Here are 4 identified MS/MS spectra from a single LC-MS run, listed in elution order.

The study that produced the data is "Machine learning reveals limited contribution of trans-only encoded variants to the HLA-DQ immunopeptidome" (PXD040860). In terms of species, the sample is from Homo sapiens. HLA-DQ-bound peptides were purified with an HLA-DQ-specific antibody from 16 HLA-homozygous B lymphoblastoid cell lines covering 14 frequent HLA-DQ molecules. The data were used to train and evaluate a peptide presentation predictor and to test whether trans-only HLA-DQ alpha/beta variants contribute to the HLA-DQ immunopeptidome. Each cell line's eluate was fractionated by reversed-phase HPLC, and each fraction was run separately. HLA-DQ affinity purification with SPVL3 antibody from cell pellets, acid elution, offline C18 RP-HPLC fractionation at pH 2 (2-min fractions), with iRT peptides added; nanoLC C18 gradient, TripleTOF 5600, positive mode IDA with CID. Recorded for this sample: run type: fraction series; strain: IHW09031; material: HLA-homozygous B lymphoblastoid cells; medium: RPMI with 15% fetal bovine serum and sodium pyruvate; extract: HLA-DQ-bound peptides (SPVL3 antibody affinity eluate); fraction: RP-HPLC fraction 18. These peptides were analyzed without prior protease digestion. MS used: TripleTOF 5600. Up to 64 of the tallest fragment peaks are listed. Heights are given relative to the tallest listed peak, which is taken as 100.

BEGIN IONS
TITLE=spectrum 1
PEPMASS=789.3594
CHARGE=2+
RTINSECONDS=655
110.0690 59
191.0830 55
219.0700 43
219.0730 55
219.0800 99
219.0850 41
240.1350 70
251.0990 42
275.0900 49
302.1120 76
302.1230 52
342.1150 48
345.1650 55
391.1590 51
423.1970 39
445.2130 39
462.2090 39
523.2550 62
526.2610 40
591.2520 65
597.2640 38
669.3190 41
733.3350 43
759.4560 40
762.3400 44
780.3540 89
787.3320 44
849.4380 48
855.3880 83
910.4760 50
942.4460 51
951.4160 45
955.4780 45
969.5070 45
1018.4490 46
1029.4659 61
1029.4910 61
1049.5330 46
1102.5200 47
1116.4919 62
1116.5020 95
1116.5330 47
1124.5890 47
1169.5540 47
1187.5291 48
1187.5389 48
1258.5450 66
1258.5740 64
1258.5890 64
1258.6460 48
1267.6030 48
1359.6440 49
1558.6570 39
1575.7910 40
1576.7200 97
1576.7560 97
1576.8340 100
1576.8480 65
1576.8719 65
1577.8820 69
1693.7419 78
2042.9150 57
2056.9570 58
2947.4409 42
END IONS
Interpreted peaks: y(4) = 526.2610, y(7) +SLE = 855.3880, y(8) +S = 942.4460, y(9) +S = 1029.4659, y(10) +S = 1116.5020, y(11) +A = 1187.5389, y(12) +A = 1258.5740, y(13) +T = 1359.6440, b(2) +M[+15.9949]A = 219.0800, b(4) +TA = 391.1590, b(5) +A = 462.2090, b(13) = 1267.6030, y(11)-H2O = 1169.5540, b(3)-H2O = 302.1120, a(2) = 191.0830, parent-H2O^2 = 780.3540
Top hit: M[+15.9949]ATAASSSSLEKSYE - confident
Monoisotopic mass: 1576.6927 Da

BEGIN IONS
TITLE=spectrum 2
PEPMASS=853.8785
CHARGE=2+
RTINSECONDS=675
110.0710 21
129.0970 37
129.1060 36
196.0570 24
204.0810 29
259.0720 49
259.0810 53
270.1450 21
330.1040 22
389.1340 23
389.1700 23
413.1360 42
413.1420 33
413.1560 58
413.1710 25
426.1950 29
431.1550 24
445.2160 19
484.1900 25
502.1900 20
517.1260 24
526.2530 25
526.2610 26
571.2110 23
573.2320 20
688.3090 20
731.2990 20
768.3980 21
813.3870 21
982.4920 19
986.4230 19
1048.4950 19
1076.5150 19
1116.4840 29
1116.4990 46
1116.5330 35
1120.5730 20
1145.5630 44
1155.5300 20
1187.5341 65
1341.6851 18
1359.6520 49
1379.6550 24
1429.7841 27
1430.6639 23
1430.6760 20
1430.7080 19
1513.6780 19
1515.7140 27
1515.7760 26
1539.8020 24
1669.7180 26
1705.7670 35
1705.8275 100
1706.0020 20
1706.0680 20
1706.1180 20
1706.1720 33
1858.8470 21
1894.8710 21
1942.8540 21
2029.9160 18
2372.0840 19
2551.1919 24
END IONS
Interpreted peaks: y(4) = 526.2530, y(6) +LE = 768.3980, y(10) = 1116.4990, y(11) +A = 1187.5341, y(13) +TA = 1359.6520, y(14) +A = 1430.6639, b(2)-H2O = 259.0720, b(3)-H2O = 330.1040, b(4)-H2O = 431.1550, b(5)-H2O = 502.1900, b(6)-H2O = 573.2320
Top hit: EM[+15.9949]ATAASSSSLEKSYE - fairly confident
Monoisotopic mass: 1705.7353 Da

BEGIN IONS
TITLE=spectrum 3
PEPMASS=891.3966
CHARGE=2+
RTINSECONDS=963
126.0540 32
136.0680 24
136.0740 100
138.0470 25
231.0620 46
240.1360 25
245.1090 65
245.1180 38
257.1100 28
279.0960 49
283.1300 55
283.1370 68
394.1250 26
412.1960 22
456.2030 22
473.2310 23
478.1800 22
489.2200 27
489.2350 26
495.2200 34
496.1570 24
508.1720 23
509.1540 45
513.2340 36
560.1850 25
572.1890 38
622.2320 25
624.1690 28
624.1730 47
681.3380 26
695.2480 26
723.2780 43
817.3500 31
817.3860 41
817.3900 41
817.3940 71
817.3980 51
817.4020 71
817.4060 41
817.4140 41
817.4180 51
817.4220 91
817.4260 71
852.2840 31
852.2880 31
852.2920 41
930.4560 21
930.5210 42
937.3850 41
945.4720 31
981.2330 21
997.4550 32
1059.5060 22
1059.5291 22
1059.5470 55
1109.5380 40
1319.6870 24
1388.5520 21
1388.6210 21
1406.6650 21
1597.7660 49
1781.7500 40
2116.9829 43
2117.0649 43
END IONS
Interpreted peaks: y(8) = 817.4060, y(10) +EI = 1059.5291, b(2) +DD = 231.0620, b(3) +Y = 394.1250, b(4) +D = 509.1540, b(5) +D = 624.1730, b(7) +VE = 852.2880, parent = 1781.7500, imm. Y = 136.0740
Top hit: DDYDDVEIPANTEKAS - fairly confident
Monoisotopic mass: 1780.7639 Da

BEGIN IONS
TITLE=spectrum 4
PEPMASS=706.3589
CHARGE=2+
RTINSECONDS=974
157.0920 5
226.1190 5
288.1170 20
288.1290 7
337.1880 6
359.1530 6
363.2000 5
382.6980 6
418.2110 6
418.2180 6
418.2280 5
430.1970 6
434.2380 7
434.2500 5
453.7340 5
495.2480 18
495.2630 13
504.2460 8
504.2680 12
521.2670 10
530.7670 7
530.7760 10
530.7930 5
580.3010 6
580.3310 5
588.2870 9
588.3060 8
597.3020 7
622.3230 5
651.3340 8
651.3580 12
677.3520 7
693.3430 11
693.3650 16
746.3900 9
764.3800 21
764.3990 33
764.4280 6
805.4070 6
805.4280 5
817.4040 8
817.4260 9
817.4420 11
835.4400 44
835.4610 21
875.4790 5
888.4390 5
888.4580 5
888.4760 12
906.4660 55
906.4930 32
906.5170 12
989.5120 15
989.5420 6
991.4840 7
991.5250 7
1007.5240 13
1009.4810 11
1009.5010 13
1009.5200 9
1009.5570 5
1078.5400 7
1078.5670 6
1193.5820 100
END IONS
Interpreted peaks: b(6) = 521.2670, b(7) +T = 622.3230, b(8) +A = 693.3650, b(9) +A = 764.3990, b(10) +A = 835.4400, b(11) +A = 906.4660, b(12) +T = 1007.5240, b(13) +A = 1078.5400, b(14) +D = 1193.5820, b(9)-H2O = 746.3900, b(10)-H2O = 817.4260, b(11)-H2O = 888.4580, b(12)-H2O = 989.5120, a(2) = 157.0920, TAD internal = 288.1170, PPAA internal = 337.1880, ATAD internal = 359.1530, PPPA internal = 363.2000, PPPAA internal = 434.2380
Top hit: SPPPAATAAAATADVT - fairly confident
Monoisotopic mass: 1410.6991 Da